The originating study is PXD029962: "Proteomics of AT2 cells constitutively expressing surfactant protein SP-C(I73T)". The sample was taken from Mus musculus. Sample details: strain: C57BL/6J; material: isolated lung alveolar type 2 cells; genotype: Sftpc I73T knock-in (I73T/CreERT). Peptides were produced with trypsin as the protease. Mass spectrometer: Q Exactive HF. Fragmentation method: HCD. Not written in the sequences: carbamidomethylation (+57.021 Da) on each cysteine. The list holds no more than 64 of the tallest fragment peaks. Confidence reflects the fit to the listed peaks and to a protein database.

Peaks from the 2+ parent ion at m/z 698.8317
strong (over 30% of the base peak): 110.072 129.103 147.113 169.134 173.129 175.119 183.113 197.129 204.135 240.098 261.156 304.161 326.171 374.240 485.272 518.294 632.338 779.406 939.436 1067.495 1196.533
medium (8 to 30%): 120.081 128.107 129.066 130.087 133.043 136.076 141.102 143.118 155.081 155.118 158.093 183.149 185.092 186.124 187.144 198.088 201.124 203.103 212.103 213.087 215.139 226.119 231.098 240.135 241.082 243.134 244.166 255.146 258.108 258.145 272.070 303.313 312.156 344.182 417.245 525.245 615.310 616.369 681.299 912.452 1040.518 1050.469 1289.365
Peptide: VTEQCFNTLER (99%)
Calculated mass: 1395.6453 Da
Matched intensity: 45%
Bond coverage: 9 of 10
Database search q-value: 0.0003
Protein: Integrator complex subunit 10 (Ints10, Q8K2A7)
Protein's organism: Mus musculus
Order not shown by the fragments: V1-T2
What each peak is: y1+ +R 175.119, y2+ +E 304.161, y3+ +L 417.245, y4+ +T 518.294, y5+ +N 632.338, y6+ +F 779.406, y7+ +C 939.436, y8+ +Q 1067.495, y9+ +E 1196.533, b2+ +VT 201.124, y1-NH3+ 158.093, y5-NH3+ 615.310, y8-NH3+ 1050.469, y8-H2O++ 525.245, b2-H2O+ 183.113, b3-H2O+ 312.156, a2+ 173.129, TLE-H2O internal 326.171, TLE internal 344.182, F immonium 120.081, C(cam) immonium 133.043